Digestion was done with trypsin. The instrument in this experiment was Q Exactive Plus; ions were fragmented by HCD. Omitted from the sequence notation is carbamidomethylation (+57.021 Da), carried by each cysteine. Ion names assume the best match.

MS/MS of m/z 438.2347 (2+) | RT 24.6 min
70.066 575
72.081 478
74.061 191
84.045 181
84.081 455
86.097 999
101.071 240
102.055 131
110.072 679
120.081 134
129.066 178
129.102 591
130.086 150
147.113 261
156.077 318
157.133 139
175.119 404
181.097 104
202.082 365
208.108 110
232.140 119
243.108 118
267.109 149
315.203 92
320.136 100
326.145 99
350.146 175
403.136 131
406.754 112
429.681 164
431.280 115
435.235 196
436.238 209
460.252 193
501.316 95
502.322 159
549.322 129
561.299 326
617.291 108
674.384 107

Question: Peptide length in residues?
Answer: Number of residues: 8.

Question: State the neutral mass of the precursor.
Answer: Computed: 874.455 Da. Method: (m/z − 1.00728) × 2.

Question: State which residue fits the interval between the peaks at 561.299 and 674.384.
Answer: Here the gap is 113.085, a match for leucine or isoleucine (L/I) with its residue mass of 113.084.

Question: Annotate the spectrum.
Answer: 72.081 imm V, 74.061 imm T, 84.045 imm E-H2O, 86.097 imm L/I, 102.055 imm E, 175.119 y1, 202.082 b2, 232.140 y2, 460.252 y4, 561.299 y5, 674.384 y6

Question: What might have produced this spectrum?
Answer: SNITVEGR (90%); or KGETDIGR (10%)
More than one sequence is compatible with the scan.

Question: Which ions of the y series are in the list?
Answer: y1, y2, y4, y5 and y6.

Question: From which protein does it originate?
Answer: DENN domain-containing protein 1A (Dennd1a, Q8K382), residues 510 to 517; it is shared, with other genes numbering 1.